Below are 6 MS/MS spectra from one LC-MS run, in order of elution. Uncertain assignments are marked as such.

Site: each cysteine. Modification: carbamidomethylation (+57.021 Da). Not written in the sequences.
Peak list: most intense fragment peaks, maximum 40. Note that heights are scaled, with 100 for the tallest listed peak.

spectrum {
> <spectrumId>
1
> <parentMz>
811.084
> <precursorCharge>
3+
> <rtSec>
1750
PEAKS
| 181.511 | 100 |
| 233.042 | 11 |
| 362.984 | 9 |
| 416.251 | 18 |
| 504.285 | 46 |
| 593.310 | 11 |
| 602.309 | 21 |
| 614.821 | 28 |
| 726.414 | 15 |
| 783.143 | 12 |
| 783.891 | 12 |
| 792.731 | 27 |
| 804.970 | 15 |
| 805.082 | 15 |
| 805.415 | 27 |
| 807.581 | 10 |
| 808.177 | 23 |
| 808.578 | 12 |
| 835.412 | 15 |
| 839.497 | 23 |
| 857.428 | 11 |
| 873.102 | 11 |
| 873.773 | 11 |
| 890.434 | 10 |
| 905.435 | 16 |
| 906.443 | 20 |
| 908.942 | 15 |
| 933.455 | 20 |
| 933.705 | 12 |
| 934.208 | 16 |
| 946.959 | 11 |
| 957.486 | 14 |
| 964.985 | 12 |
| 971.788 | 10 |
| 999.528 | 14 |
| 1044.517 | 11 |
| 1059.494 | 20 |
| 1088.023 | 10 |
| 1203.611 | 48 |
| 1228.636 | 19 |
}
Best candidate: LRDVELLCQTPTVCELPIM(ox)K - fairly high
Mods: oxidation on M19 | Molecular formula: C104H179N27O33S3 | Theoretical neutral mass: 2430.2321 Da | Intensity explained: 38% | Source protein: Microtubule-associated protein EB1 (CHLRE_17g741200v5, Q84TR5) | Observed mass: 2430.230 Da
Explained peaks:
y10	1203.611
y4	504.285
b10++	614.821
precursor-NH3+++	805.415
b7	839.497
y10++	602.309
y7	906.443
b10	1228.636
b6	726.414
precursor-H2O+++	805.082
b8	999.528
y10-H2O++	593.310

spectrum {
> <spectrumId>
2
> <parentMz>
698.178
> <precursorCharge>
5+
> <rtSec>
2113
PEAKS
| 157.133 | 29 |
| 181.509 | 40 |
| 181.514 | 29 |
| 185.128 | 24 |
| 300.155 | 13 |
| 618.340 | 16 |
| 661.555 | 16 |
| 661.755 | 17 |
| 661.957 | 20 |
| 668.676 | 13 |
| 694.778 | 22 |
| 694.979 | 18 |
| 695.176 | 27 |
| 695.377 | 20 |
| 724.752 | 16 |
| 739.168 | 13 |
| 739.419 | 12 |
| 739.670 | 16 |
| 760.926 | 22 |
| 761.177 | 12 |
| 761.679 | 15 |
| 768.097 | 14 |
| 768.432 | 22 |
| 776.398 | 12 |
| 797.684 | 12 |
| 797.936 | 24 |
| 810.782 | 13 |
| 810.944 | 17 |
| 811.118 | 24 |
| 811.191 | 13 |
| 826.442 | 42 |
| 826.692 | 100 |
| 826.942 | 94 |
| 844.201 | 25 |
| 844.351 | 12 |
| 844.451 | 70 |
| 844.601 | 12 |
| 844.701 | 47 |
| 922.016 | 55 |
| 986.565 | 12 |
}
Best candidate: LADMSGKPLQQM(ox)TVKPETSLVRPFVVCAVLR - low or LADM(ox)SGKPLQQMTVKPETSLVRPFVVCAVLR - very low
Localization is not certain.
Observed mass: 3485.854 Da
Explained peaks (best match):
y16++	922.016
a2	157.133
precursor-NH3^5 2nd isotope	695.176
b2	185.128
precursor-NH3^5	694.778
precursor-NH3^5 3rd isotope	695.377
precursor-NH3^5 isotope	694.979
y5	618.340
b3	300.155

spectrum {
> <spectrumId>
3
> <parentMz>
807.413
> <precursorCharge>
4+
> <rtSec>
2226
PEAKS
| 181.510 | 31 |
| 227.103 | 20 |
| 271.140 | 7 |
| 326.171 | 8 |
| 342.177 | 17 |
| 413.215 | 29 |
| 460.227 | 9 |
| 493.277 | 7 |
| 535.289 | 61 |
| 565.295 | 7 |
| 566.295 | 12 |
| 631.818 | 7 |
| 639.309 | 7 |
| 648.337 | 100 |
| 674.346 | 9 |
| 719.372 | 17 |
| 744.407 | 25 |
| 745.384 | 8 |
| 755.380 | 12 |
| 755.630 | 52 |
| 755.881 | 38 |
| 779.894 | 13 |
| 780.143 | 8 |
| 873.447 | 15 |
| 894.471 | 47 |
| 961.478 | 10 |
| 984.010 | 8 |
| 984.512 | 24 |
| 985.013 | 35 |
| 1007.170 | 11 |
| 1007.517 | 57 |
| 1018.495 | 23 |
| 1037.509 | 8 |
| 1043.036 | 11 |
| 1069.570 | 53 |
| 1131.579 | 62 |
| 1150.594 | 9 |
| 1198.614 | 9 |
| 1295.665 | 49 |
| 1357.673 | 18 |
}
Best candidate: LPHLAMVTEHMPFSLHHVLYQAGVDLDR - low
Observed mass: 3225.623 Da
Explained peaks:
y10-H2O	1131.579
y9-H2O	1018.495
b12	1357.673
y8	873.447
y10-H2O++	566.295
y6	674.346
y17++	984.010
y7	745.384
b10++	565.295

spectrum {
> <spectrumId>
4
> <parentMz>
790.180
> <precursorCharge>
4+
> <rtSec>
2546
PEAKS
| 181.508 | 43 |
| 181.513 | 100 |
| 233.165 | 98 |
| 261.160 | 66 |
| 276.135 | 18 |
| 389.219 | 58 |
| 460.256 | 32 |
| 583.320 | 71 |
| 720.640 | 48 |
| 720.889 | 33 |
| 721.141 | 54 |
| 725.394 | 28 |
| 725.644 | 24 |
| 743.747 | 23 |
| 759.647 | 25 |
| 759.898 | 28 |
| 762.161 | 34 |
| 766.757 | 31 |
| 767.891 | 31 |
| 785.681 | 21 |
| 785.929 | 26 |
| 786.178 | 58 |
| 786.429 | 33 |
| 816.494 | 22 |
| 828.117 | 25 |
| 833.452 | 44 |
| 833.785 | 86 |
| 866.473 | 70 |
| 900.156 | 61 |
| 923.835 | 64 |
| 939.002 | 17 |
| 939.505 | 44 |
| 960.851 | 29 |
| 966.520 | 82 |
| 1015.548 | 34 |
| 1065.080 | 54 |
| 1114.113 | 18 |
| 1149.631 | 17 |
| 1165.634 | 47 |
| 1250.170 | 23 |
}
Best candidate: LFQATVEAAVVVQHEGSILPHDGLTVVTAR - fairly high
Mods: none | Molecular formula: C141H229N39O43 | Theoretical neutral mass: 3156.6931 Da | Intensity explained: 60% | Source protein: Uncharacterized protein (CHLRE_12g511300v5, A0A2K3D2J5) | Observed mass: 3156.691 Da
Explained peaks:
a2	233.165
y24+++ isotope	833.785
y28+++	966.520
y11++	583.320
y25+++	866.473
b2	261.160
y27+++	923.835
y26+++	900.156
precursor-NH3++++ isotope	786.178
b3	389.219
y11	1165.634
y24+++	833.452
y29+++	1015.548
precursor-NH3++++ 2nd isotope	786.429
b4	460.256
y22+++	766.757
precursor-NH3++++	785.929
y8	816.494
precursor-H2O++++	785.681
internal-FQ	276.135
y22++	1149.631

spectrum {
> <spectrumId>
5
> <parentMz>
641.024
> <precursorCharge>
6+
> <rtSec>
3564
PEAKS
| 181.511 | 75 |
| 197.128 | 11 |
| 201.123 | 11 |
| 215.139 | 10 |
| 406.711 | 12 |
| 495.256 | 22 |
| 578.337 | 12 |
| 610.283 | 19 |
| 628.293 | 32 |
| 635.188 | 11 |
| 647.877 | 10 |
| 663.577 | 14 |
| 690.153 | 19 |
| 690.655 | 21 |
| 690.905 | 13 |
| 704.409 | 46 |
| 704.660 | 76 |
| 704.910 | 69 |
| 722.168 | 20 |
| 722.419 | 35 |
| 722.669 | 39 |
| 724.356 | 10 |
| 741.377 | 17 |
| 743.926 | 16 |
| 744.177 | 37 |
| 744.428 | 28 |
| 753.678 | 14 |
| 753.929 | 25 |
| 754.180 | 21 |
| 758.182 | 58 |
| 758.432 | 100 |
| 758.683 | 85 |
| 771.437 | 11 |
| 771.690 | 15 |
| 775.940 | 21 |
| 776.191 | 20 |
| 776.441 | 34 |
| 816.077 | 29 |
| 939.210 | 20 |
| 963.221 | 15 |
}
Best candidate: ELGNVDLAGSAGGLLSHVSGQLLLRPFTLHDVWLKK - low
Observed mass: 3840.100 Da
Explained peaks:
b6	628.293
b5-H2O	495.256
b6-H2O	610.283
b7	741.377
y6-NH3	771.437
b7-NH3	724.356
a2	215.139

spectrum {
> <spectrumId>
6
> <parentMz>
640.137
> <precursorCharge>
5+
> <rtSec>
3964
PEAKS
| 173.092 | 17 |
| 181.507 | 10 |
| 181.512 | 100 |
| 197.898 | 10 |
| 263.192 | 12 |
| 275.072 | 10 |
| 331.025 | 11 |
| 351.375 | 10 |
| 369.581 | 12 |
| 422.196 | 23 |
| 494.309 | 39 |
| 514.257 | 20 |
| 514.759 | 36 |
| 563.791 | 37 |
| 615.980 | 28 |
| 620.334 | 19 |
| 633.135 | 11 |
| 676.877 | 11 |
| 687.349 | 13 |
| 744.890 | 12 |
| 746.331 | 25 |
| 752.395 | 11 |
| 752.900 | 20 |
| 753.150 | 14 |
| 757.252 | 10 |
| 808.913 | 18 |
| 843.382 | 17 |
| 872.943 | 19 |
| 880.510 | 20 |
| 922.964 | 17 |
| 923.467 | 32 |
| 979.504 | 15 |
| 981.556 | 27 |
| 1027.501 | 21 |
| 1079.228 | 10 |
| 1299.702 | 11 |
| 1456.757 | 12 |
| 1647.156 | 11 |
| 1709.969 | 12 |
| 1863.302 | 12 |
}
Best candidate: ATAGKSDDPIAVILTQEIDNYTLCLPHLK - fairly high
Mods: only the fixed ones | Molecular formula: C141H230N36O46S | Theoretical neutral mass: 3195.6486 Da | Intensity explained: 46% | Observed mass: 3195.649 Da
Explained peaks:
y4	494.309
b12++	563.791
y15++ isotope	923.467
y8	981.556
b8	746.331
b9++	422.196
b11	1027.501
y7	880.510
b11++	514.257
b13++	620.334
b9	843.382
y15++	922.964
b2	173.092
y16++	979.504
y11++	687.349
b14++	676.877

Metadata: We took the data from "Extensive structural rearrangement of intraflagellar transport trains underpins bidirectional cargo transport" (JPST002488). Origin (species): Chlamydomonas reinhardtii. The digestion used trypsin. Instrument for these spectra: Orbitrap Eclipse.